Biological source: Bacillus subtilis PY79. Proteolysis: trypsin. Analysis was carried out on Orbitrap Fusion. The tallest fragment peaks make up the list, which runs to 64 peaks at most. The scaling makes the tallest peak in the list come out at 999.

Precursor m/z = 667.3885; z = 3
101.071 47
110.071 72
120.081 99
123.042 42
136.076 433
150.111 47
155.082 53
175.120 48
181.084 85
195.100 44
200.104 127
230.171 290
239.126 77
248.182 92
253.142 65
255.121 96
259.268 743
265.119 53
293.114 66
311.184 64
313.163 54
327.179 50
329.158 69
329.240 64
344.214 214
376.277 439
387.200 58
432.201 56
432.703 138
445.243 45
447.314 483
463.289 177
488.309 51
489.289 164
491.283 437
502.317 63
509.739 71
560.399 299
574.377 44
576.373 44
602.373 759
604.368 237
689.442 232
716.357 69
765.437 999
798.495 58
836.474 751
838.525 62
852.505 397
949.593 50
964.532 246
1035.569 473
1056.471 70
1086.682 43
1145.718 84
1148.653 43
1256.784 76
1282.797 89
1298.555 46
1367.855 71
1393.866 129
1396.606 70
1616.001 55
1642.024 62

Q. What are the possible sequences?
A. [TMT6plex]-STALYAQAIYELAK[TMT6plex]
Assignment confidence: near certain

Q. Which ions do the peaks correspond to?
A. imm. Q = 101.071; imm. Y = 136.076; AQ internal = 200.104; cleaved tag = 230.171; YE-CO internal = 265.119; YE internal = 293.114; y1 = 376.277; y2 = 447.314; b3 = 489.289; y3 = 560.399; a4 = 574.377; b4 = 602.373; y4 = 689.442; b5 = 765.437; b6 = 836.474; y5 = 852.505; b7 = 964.532; b8 = 1035.569; b9 = 1148.653

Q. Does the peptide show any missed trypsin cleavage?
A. None.

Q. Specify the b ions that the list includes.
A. b3, b4, b5, b6, b7, b8 and b9.